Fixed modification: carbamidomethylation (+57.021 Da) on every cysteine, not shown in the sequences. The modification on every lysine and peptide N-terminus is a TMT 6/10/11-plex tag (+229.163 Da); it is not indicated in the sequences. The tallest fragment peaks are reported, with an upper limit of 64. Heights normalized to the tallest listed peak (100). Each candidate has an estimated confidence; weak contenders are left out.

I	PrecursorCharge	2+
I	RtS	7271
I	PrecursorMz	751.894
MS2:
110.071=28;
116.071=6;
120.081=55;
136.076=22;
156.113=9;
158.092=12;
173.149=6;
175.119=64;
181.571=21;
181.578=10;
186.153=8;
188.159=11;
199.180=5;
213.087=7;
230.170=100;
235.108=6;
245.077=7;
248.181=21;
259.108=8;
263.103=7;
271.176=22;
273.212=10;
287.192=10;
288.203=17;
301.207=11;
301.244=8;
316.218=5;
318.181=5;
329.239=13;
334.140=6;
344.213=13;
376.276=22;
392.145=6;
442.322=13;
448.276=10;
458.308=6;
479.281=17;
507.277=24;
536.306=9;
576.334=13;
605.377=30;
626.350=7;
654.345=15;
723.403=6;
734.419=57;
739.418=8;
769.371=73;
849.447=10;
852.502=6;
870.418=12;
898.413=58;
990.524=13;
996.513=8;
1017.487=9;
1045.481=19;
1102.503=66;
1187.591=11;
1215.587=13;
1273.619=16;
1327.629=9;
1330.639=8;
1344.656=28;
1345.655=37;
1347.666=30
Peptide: GGYFDEFGIIR (prob. 99%)
Monoisotopic mass: 1501.7768 Da | Explained intensity: 66% | Backbone bonds with an ion: 10 of 10 | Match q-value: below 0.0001 | Neutral mass: 1501.773 Da
Interpreted peaks: immonium F = 120.081, immonium Y = 136.076, y1-17 = 158.092, y1 = 175.119, whole tag = 230.170, internal FD-28 = 235.108, internal DE = 245.077, internal FD = 263.103, y2-17 = 271.176, b1 = 287.192, y2 = 288.203, a2 = 316.218, internal FGI = 318.181, internal EFG = 334.140, b2 = 344.213, internal FDE = 392.145, y4 = 458.308, a3 = 479.281, b3 = 507.277, y5 = 605.377, a4 = 626.350, b4 = 654.345, y6 = 734.419, b5 = 769.371, y7 = 849.447, a6 = 870.418, b6 = 898.413, y8 = 996.513, a7 = 1017.487, b7 = 1045.481, b8 = 1102.503, a9 = 1187.591, b9 = 1215.587

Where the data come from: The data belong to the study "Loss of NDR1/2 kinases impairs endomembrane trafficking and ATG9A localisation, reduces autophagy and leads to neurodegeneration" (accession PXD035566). Origin (species): Mus musculus. Sample conditions: strain: C57BL/6J background; material: hippocampus; time: postnatal day 20; extract: total proteome (phospho-enrichment flow-through), high-pH reversed-phase fraction; tmt mix: 5 control and 5 Ndr1/2 double knockout hippocampi; fraction: high-pH fraction 4. Peptides were produced with trypsin as the protease. Instrument: Orbitrap Eclipse (fragmentation by HCD).